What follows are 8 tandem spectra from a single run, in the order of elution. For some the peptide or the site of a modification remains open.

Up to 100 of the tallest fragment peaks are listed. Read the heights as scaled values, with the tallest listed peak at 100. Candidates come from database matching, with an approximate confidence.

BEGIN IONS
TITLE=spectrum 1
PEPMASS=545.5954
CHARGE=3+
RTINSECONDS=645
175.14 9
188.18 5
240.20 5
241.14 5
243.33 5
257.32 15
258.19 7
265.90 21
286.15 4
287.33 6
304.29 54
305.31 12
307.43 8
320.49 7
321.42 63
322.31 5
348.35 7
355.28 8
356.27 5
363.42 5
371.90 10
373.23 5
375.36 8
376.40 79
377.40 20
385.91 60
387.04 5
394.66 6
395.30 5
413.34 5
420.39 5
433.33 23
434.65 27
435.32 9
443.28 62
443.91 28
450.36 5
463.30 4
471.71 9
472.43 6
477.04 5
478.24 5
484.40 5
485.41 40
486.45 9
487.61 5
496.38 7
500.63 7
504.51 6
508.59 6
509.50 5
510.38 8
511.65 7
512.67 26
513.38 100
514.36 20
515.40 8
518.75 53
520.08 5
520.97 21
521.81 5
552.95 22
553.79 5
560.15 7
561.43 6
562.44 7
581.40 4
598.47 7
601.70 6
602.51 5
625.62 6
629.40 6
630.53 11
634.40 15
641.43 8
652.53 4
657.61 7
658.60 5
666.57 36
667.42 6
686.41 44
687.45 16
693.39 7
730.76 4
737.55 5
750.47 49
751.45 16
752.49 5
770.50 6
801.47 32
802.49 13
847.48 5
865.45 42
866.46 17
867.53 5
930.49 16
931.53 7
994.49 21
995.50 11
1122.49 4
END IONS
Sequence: (itraq8)-AHQEN(deam)GM(ox)LEER
Reliability: very high
Could also be: none
Monoisotopic mass: 1633.7673 Da
Precursor mass error: -1.8 ppm
Share of listed intensity explained: 54%
Cleavages seen: 9 of 10
From protein: non-specific serine/threonine protein kinase (Pak4, F7FL63)
Protein positions: 111-121
Order not shown by the fragments: M7-L8
Matched peaks:
513.38  b_2
376.40  b_1
321.42  b_3(2+)
443.28  b_5(2+)
385.91  b_4(2+)
304.29  y_2
750.47  y_6
865.45  y_7
485.41  a_2
666.57  b_9(2+)
433.33  y_3
552.95  y_9-18(2+)
994.49  y_8
377.40  b_1+i
514.36  b_2+i
866.46  y_7+i
751.45  y_6+i
257.32  b_2(2+)
630.53  y_10(2+)
995.50  y_8+i
175.14  y_1
471.71  b_6(2+)
641.43  b_3
348.35  a_1
693.39  y_5
770.50  b_4
1122.49  y_9

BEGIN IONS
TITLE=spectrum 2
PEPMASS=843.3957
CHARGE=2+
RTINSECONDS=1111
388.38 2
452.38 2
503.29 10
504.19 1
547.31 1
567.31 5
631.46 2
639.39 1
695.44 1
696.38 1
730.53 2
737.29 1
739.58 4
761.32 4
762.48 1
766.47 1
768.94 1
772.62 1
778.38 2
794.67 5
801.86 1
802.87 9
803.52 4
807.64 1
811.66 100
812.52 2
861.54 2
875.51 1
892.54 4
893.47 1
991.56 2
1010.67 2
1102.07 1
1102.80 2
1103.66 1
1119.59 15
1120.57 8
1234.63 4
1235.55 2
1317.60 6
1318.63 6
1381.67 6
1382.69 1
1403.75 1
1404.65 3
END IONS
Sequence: (itraq8)-M(ox)DQVNW(diox)QQER
Reliability: high
Could also be: none
Monoisotopic mass: 1684.7782 Da
Precursor mass error: -0.8 ppm
Share of listed intensity explained: 22%
Cleavages seen: 4 of 9
From protein: HBS1-like protein (Hbs1l, Q6AXM7)
Protein positions: 403-412
Order not shown by the fragments: Q3-V4, W6-R10
Matched peaks:
1119.59  y_8
1120.57  y_8+i
567.31  b_2
794.67  b_4
1234.63  y_9
892.54  y_6
761.32  y_5-17
778.38  y_5
1235.55  y_9+i
893.47  y_6+i
762.48  y_5-17+i

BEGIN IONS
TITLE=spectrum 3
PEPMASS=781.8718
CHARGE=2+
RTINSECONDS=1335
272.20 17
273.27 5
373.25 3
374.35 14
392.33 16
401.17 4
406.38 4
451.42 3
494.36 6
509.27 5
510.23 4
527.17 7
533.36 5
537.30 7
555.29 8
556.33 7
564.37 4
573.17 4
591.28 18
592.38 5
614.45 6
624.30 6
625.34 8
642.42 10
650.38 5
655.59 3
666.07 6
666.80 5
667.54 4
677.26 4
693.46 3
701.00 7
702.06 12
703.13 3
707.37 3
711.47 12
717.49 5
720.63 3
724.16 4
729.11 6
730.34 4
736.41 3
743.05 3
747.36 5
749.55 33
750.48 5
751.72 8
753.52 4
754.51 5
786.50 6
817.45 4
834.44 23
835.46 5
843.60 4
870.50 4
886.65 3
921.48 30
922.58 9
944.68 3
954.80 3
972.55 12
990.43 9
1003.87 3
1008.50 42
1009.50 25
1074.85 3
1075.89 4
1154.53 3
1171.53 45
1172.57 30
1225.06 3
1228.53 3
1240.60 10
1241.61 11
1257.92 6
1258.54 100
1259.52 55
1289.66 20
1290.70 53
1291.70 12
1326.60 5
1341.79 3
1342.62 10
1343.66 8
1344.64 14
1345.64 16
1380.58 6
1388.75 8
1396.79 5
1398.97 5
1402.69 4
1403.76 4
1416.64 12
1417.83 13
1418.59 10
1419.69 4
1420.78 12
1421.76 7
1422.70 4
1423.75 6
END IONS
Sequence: (itraq8)-SYSSGGED(-h2o)GYVR
Reliability: high
Could also be: none
Monoisotopic mass: 1561.7316 Da
Precursor mass error: -1.6 ppm
Share of listed intensity explained: 35%
Cleavages seen: 10 of 11
From protein: Eukaryotic translation initiation factor 3 subunit I (Eif3i, B0BNA7)
Protein positions: 299-310
Order not shown by the fragments: G9-Y10
Matched peaks:
1171.53  y_11
1008.50  y_10
921.48  y_9
1172.57  y_11+i
1009.50  y_10+i
834.44  y_8
1289.66  b_10
591.28  y_5
392.33  b_1
711.47  b_4-18
972.55  b_7
642.42  b_3
990.43  y_10-18
922.58  y_9+i
555.29  b_2
1388.75  b_11
537.30  b_2-18
494.36  y_4
624.30  b_3-18
786.50  b_5
614.45  a_3
835.46  y_8+i
592.38  y_5+i
843.60  b_6
817.45  y_8-17
1154.53  y_11-17

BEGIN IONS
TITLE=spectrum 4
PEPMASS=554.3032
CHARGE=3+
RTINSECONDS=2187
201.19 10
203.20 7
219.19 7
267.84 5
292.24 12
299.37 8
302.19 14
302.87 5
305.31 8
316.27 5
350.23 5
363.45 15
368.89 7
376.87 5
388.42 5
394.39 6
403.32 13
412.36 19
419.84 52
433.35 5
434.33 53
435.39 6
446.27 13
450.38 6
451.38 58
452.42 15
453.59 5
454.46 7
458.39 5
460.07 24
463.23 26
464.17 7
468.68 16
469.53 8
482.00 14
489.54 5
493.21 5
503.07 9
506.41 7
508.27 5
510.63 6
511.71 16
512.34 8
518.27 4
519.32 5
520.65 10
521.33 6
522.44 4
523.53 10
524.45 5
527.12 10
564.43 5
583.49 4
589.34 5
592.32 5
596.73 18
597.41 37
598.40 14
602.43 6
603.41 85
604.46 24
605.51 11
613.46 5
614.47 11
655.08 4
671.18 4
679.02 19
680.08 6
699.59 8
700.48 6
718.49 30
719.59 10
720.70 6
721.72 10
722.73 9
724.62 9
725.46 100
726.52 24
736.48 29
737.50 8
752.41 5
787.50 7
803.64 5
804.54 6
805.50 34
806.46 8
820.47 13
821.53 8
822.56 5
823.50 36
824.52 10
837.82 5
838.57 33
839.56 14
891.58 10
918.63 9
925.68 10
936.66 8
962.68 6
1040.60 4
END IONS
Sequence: (itraq8)-EYQLSDST(-h2o)K(itraq8)
Reliability: moderate
Could also be: (itraq8)-EYQLSDS(-h2o)TK(itraq8) - very low
From protein: Guanine nucleotide-binding protein G(q) subunit alpha (Gnaq, P82471)
Protein positions: 150-158
Matched peaks (top candidate):
725.46  b_3
603.41  y_3-18
451.38  y_1
434.33  b_1
419.84  b_4(2+)
597.41  b_2
823.50  y_5
838.57  b_4
736.48  y_4
463.23  b_5(2+)
726.52  b_3+i
412.36  y_5(2+)
468.68  y_6(2+)
452.42  y_1+i
598.40  b_2+i
839.56  b_4+i
403.32  y_5-18(2+)
820.47  b_4-18
614.47  y_8(2+)
824.52  y_5+i
925.68  b_5
918.63  y_6-18
936.66  y_6
737.50  y_4+i
368.89  y_4(2+)
435.39  b_1+i
433.35  y_1-18
1040.60  b_6

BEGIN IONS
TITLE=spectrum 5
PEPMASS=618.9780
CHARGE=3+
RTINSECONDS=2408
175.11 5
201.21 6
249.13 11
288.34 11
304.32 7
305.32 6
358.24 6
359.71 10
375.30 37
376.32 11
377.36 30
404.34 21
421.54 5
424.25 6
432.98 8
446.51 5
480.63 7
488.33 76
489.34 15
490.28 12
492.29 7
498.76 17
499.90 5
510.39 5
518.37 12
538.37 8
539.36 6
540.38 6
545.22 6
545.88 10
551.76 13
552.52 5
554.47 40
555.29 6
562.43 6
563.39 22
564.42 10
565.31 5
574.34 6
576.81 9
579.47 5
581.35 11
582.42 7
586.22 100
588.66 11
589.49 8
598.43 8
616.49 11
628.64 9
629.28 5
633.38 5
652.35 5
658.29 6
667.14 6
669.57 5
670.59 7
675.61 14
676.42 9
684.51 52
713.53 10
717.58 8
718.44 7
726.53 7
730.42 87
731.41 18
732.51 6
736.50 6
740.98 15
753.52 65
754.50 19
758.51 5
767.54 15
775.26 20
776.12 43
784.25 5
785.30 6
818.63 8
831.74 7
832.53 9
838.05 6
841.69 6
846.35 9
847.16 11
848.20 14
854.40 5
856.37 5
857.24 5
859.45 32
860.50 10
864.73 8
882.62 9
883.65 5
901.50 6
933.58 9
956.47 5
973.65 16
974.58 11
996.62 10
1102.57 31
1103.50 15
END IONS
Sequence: (itraq8)-VDND(-h2o)ENEHQLSLR
Reliability: moderate
Could also be: (itraq8)-VD(-h2o)NDENEHQLSLR - very low
Matched peaks (top candidate):
730.42  b_4
488.33  y_4
753.52  y_6
684.51  b_9(2+)
554.47  y_9-18(2+)
375.30  y_3
859.45  b_5
1102.57  b_7
377.36  y_6(2+)
563.39  y_9(2+)
404.34  b_1
754.50  y_6+i
731.41  b_4+i
498.76  y_8(2+)
973.65  b_6
489.34  y_4+i
740.98  b_10(2+)
1103.50  b_7+i
675.61  b_9-18(2+)
551.76  b_7(2+)
974.58  b_6+i
616.49  y_5
288.34  y_2
860.50  b_5+i
996.62  y_8
882.62  y_7
598.43  y_5-18
726.53  y_12(2+)
736.50  y_6-17
358.24  y_3-17
633.38  b_3
175.11  y_1
956.47  b_6-17
883.65  y_7+i

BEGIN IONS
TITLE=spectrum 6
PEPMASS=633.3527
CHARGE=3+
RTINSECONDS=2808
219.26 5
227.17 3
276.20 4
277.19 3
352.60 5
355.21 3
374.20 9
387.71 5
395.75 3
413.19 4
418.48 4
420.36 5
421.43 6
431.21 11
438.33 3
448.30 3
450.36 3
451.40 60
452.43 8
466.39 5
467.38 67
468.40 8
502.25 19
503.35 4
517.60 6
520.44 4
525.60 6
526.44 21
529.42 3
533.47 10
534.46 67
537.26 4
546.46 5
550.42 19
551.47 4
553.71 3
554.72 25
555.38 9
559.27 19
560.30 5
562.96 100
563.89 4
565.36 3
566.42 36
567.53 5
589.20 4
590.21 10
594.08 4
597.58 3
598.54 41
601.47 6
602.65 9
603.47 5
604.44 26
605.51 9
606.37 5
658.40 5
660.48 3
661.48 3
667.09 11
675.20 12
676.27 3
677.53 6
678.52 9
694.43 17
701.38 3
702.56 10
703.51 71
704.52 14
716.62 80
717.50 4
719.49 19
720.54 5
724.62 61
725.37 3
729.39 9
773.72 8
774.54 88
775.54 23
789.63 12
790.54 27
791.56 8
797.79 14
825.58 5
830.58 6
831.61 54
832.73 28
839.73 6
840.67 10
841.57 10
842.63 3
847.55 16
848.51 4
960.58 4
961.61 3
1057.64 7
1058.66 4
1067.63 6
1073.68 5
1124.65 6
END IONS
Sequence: (itraq8)-DLAVAGP(ox)EM(ox)QVK(itraq8)
Reliability: moderate
Could also be: none
Matched peaks:
562.96  y_7(2+)
774.54  b_5
703.51  b_4
534.46  y_6(2+)
724.62  b_11(2+)
451.40  y_1
831.61  b_6
598.54  y_8(2+)
832.73  b_6+i
604.44  b_3
775.54  b_5+i
550.42  y_2
704.52  b_4+i
533.47  b_2 or y_2-17
678.52  y_3
605.51  b_3+i
452.43  y_1+i
1124.65  y_7
1067.63  y_6
420.36  b_1
1073.68  b_8
825.58  y_4
551.47  y_2+i
661.48  y_3-17
660.48  y_3-18

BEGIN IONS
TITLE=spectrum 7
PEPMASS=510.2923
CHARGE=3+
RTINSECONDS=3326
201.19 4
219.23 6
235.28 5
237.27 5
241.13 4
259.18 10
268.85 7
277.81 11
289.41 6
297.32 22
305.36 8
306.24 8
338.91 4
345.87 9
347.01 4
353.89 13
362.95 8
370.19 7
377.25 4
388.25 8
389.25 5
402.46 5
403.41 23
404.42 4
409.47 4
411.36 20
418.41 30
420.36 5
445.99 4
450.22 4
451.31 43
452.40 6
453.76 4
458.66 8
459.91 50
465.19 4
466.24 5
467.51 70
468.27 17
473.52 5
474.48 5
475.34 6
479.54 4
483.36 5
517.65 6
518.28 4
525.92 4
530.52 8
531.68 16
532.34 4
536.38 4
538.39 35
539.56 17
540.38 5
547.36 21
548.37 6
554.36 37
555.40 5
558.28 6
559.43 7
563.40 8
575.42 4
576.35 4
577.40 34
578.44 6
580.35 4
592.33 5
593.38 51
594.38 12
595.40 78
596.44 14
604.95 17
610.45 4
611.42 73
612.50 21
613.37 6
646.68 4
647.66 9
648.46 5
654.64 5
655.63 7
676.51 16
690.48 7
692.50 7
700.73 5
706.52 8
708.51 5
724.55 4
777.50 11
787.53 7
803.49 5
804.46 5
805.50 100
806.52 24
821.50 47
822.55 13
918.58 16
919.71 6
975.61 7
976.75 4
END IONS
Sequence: (itraq8)-M(ox)AALEVYVRR picked at isotope +1
Reliability: moderate
Could also be: none
Matched peaks:
593.38  y_4
821.50  y_6
297.32  y_4(2+)
411.36  y_6(2+)
822.55  y_6+i
692.50  y_5

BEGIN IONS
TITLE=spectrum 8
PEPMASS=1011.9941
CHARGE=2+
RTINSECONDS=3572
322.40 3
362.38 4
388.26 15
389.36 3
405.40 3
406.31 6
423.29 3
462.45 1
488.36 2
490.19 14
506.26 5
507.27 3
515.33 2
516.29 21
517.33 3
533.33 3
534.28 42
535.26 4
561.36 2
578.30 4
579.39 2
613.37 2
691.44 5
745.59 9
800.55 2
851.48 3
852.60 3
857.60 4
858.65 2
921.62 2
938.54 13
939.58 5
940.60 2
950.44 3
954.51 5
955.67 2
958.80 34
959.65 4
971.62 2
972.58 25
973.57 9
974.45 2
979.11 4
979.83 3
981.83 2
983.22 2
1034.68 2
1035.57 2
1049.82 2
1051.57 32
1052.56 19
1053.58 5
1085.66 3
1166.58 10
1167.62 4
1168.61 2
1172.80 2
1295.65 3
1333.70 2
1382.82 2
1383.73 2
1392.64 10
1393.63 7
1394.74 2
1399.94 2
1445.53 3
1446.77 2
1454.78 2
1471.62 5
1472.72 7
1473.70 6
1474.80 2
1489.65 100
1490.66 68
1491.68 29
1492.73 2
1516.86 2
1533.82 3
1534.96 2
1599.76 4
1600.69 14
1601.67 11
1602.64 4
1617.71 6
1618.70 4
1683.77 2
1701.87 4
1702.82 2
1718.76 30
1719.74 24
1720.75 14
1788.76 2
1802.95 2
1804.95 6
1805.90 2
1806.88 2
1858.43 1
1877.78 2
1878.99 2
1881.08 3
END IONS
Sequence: (itraq8)-TQPPEDISC(cam)IAW(diox)NR
Reliability: moderate
Could also be: none
Matched peaks:
1489.65  y_12
1490.66  y_12+i
534.28  b_2
1051.57  y_8
972.58  b_6
516.29  b_2-18
1052.56  y_8+i
490.19  y_3-17
1600.69  y_13-17
938.54  y_7
1601.67  y_13-17+i
1392.64  y_11
1166.58  y_9
745.59  y_12(2+)
973.57  b_6+i
1393.63  y_11+i
1472.72  y_12-17
1617.71  y_13
406.31  b_1
1473.70  y_12-17+i
691.44  y_5
1471.62  y_12-18
939.58  y_7+i
506.26  a_2
954.51  b_6-18
1167.62  y_9+i
857.60  b_5
1618.70  y_13+i
1599.76  y_13-18
535.26  b_2+i
578.30  y_4
851.48  y_6
1085.66  b_7
1295.65  y_10
858.65  b_5+i
955.67  b_6-18+i
579.39  y_4+i

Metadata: The biological material was derived from Rattus rattus. Sample details: material: INS-1E insulinoma cells; strain: INS-1E. Proteolytic enzyme: trypsin. The peptide ions were fragmented by CID; the mass spectrometer was LTQ Orbitrap Velos. Fragment tolerance: 0.5 m/z.